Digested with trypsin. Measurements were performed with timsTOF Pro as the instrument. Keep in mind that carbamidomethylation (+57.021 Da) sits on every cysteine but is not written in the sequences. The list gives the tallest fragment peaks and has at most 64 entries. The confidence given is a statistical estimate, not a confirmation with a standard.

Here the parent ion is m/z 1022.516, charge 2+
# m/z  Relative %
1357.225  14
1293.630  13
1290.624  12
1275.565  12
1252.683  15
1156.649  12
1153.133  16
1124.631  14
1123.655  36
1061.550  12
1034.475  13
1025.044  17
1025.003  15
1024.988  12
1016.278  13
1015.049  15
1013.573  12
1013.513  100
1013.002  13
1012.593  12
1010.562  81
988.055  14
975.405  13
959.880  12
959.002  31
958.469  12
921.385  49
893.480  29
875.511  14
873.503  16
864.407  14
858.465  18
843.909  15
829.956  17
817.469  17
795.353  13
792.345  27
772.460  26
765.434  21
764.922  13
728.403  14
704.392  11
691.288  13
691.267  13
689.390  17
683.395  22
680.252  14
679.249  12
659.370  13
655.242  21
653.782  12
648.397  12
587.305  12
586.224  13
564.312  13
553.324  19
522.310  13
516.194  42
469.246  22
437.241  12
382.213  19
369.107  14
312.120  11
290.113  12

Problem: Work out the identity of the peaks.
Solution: y5 659.370 | y6 772.460 | y7 873.503 | y8 1010.562 | y9 1123.655 | y10 1252.683 | y11++ 683.395 | y12++ 764.922 | y15++ 893.480 | b5 516.194 | b6 679.249 | b7 792.345 | b8 921.385 | b9 1034.475 | y9-H2O++ 553.324 | b3-H2O 312.120 | precursor-H2O++ 1013.513

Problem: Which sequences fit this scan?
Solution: EEAGEYLEIHTLEEIIR 0.99

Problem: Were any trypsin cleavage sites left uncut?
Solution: None were missed.

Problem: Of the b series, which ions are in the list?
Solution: b5, b6, b7, b8 and b9.

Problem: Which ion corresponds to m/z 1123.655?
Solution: Assignment for m/z 1123.655: y9, i.e. the last 9 residues (IHTLEEIIR), charge 1+.